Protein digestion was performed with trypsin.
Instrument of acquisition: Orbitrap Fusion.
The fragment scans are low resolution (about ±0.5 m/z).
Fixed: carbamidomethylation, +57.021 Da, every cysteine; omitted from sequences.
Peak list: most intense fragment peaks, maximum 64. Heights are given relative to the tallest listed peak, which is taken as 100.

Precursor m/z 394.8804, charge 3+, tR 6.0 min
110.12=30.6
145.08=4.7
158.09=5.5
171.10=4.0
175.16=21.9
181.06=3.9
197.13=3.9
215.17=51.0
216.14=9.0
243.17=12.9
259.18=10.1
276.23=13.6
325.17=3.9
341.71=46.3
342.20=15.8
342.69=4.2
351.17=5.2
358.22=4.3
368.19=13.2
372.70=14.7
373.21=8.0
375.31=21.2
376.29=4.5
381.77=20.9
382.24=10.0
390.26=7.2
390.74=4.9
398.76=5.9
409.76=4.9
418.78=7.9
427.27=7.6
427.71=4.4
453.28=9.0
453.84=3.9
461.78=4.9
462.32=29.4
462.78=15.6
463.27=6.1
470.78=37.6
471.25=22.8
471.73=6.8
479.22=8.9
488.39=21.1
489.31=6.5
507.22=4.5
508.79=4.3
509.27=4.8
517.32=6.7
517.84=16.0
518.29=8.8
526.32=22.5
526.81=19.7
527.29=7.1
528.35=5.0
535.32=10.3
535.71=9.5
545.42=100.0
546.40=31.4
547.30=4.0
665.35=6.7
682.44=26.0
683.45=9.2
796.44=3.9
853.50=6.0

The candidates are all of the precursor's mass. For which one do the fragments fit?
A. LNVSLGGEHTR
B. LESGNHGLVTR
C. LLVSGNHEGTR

Select B (LESGNHGLVTR).

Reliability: 0.99
Marked peaks: 110.12 is imm. H, 175.16 is y1, 215.17 is a2, 243.17 is b2, 259.18 is y2-NH3, 276.23 is y2, 341.71 is y6++, 358.22 is y3-NH3, 375.31 is y3, 376.29 is y3 isotope, 398.76 is y7++, 427.27 is y8++, 470.78 is y9++, 488.39 is y4, 489.31 is y4 isotope, 526.32 is y10-H2O++, 535.32 is y10++, 545.42 is y5, 546.40 is y5 isotope, 682.44 is y6, 683.45 is y6 isotope, 796.44 is y7, 853.50 is y8